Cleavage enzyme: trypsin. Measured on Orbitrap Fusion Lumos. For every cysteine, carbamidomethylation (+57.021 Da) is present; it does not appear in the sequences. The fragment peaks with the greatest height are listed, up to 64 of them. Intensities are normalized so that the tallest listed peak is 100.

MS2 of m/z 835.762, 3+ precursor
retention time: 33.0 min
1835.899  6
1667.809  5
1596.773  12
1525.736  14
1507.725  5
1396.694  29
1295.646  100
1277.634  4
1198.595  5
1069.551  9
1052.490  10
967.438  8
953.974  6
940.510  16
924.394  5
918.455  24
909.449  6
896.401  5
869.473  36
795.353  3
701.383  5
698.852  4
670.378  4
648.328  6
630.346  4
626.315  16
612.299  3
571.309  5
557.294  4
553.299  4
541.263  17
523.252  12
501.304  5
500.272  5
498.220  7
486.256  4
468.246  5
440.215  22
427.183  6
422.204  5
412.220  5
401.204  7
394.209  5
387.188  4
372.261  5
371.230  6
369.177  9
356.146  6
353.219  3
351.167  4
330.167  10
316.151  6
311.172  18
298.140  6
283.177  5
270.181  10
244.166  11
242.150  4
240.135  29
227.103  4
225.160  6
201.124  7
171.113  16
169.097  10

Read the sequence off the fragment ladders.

Since the precursor at m/z 835.762 has charge 3+, its neutral mass is 2504.264 Da.

The y ladder begins at 19.018 (water plus a proton) and is read from the C-terminus:
y2 244.166: +225.148 = perhaps K + P (order unknown)
y3 372.261: +128.095 = K
y4 501.304: +129.043 = E
y5 630.346: +129.042 = E
y6 701.383: +71.037 = A
y8 869.473: +168.090 = perhaps A + P (order unknown)
y9 940.510: +71.037 = A
y10 1069.551: +129.041 = E
y11 1198.595: +129.044 = E
y12 1295.646: +97.051 = P
y13 1396.694: +101.048 = T
y14 1525.736: +129.042 = E
y15 1596.773: +71.037 = A
y16 1667.809: +71.036 = A
y18 1835.899: +168.090 = perhaps A + P (order unknown)
MH+ exceeds the last y ion by 669.37, corresponding to a gap, left open

b-ion series, N-terminus onward, starting at 1.007 (a proton):
b2 171.113: +170.106 = perhaps A + V, or G + L/I (order unknown)
b3 270.181: +99.068 = V
b4 371.230: +101.049 = T
b5 486.256: +115.026 = D
b7 670.378: +184.122 = perhaps A + L/I (order unknown)

These singly charged ions give only part of the sequence: [gap 170.106]VTD[gap 184.122][gap 168.090]AAETPEEA[gap 168.090]AEEK[gap 225.148].

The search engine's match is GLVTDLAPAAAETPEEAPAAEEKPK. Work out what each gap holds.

Gap 170.106 -> GL (170.106)
Gap 184.122 -> LA (184.121)
Gap 168.090 -> PA (168.090)
Gap 168.090 -> PA (168.090)
Gap 225.148 -> PK (225.148)
Whole peptide: calculated 2504.265 Da, measured 2504.264.

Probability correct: 0.99
Fragment assignments:
- internal AP, 169.097
- b2, 171.113
- internal VT, 201.124
- internal PE, 227.103
- internal APA, 240.135
- y4-H2O++, 242.150
- y2, 244.166
- b3, 270.181
- internal EAP, 298.140
- internal APAA, 311.172
- internal VTD, 316.151
- internal TDL, 330.167
- b4-H2O, 353.219
- internal PEE, 356.146
- internal EAPA, 369.177
- b4, 371.230
- y3, 372.261
- internal EEK, 387.188
- internal TDLA, 401.204
- internal PEEA, 427.183
- internal PAAAE, 440.215
- b5-H2O, 468.246
- b5, 486.256
- internal PAAEE, 498.220
- y4, 501.304
- internal PAAAET, 541.263
- internal PAAEEK, 626.315
- y5, 630.346
- y12++, 648.328
- b7, 670.378
- y13++, 698.852
- y6, 701.383
- y8, 869.473
- y18-H2O++, 909.449
- y18++, 918.455
- y9, 940.510
- y19++, 953.974
- y10, 1069.551
- y11, 1198.595
- y12-H2O, 1277.634
- y12, 1295.646
- y13, 1396.694
- y14-H2O, 1507.725
- y14, 1525.736
- y15, 1596.773
- y16, 1667.809
- y18, 1835.899